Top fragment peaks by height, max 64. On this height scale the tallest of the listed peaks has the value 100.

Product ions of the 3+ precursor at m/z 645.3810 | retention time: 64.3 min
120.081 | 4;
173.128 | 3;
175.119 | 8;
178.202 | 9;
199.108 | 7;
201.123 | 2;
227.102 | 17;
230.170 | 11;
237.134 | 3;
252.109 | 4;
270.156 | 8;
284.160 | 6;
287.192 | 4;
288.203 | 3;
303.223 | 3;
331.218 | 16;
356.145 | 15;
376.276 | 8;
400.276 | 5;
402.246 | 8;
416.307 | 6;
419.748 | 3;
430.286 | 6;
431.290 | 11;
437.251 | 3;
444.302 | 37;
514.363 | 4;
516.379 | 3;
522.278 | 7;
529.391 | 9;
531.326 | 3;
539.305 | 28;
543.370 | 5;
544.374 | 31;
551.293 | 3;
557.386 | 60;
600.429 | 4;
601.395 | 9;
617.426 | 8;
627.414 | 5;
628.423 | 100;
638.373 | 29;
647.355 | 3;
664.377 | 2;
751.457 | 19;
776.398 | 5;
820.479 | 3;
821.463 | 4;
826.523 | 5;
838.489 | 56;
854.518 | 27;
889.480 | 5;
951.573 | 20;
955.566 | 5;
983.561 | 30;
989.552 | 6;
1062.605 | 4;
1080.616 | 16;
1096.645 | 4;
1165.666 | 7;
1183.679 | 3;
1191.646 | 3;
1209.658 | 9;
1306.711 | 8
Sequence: [TMT6plex]-TLIAPEELSLVHNLR
Assignment confidence: 99%
Other contenders: none
Chemical formula: C84[13C]4H149N22[15N]O25 | Calculated monoisotopic mass: 1933.1200 Da | Precursor error: +0.6 ppm | Matched intensity: 81% | Backbone bonds with an ion: 14 of 14 | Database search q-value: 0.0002 | Taxon: Mus musculus | Order not fixed by the main ion series: none
Interpreted peaks: int. LS-28 = 173.128, y1 = 175.119, int. PE-28 = 199.108, int. LS = 201.123, int. PE = 227.102, whole tag = 230.170, int. VH = 237.134, int. HN = 252.109, y4^2+ = 270.156, y2 = 288.203, a1 = 303.223, b1 = 331.218, int. PEE = 356.145, y3 = 402.246, a2 = 416.307, y7^2+ = 419.748, int. SLVH = 437.251, b2 = 444.302, y4-17 = 522.278, a3 = 529.391, y4 = 539.305, b3 = 557.386, a4 = 600.429, b4 = 628.423, y5 = 638.373, y6 = 751.457, y7-18 = 820.479, y7-17 = 821.463, a6 = 826.523, y7 = 838.489, b6 = 854.518, y8 = 951.573, a7 = 955.566, b7 = 983.561, y9-18 = 1062.605, y9 = 1080.616, b8 = 1096.645, b9-18 = 1165.666, b9 = 1183.679, y10-18 = 1191.646, y10 = 1209.658, y11 = 1306.711

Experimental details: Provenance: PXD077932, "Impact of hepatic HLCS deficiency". Source species: Mus musculus. Experimental condition: run type: fraction series; material: liver; genotype: Hlcs floxed; time: 24 h fasted; tmt mix: eGFP-injected control and iCre-injected Hlcs liver knockout; fraction: 7. The peptides result from digestion with trypsin. Fragmentation by HCD; spectra measured on Orbitrap Fusion Lumos.